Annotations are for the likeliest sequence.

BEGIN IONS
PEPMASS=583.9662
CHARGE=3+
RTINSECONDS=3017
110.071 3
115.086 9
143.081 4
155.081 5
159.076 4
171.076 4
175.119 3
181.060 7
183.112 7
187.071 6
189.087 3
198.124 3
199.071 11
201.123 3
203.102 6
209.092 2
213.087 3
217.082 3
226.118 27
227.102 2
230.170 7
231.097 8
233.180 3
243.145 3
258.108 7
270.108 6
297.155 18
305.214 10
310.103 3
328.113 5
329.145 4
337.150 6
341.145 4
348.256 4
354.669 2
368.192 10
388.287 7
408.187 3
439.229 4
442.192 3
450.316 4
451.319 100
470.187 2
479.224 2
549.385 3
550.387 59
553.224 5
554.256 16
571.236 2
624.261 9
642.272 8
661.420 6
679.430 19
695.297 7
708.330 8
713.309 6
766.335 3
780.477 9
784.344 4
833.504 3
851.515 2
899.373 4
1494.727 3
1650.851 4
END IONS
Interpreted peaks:
mz,ion
451.319,y1
550.387,y2
679.430,y3
780.477,y4
851.515,y5
217.082,b2
571.236,b5
642.272,b6
713.309,b7
784.344,b8
899.373,b9
661.420,y3-H2O
833.504,y5-H2O
199.071,b2-H2O
328.113,b3-H2O
553.224,b5-H2O
624.261,b6-H2O
695.297,b7-H2O
766.335,b8-H2O
189.087,a2
115.086,AA-CO internal
143.081,AA internal
159.076,AD-CO internal
187.071,AD internal
198.124,PQ-CO internal
203.102,TE-CO internal
209.092,EP-H2O internal
213.087,TE-H2O internal
226.118,PQ internal
227.102,EP internal
231.097,TE internal
258.108,AAD internal
297.155,PQA internal
329.145,AAAD internal
368.192,PQAA internal
439.229,PQAAA internal
442.192,SEPQ internal
554.256,PQAAAD internal
305.214,cleaved tag
Top candidate: ESEPQAAADATEVK(+304.21) [0.99]
Mods: a TMTpro tag on K14
Elemental formula: C67[13C]7H121N17[15N]2O29
Explained intensity: 80%
Backbone bonds with an ion: 10 of 13
From protein: Brain acid soluble protein 1 (Basp1, Q05175)
Taxon: Rattus norvegicus

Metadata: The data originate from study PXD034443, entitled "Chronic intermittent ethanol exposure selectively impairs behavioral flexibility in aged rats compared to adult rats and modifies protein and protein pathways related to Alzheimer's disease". Material from Rattus norvegicus was analysed. Sample conditions: material: hippocampus; time: aged (70 weeks old at start); extract: phosphopeptide enrichment; tmt mix: ethanol gavage and water gavage rats; fraction: 11. The protease here was trypsin. For these measurements the instrument was Q Exactive HF.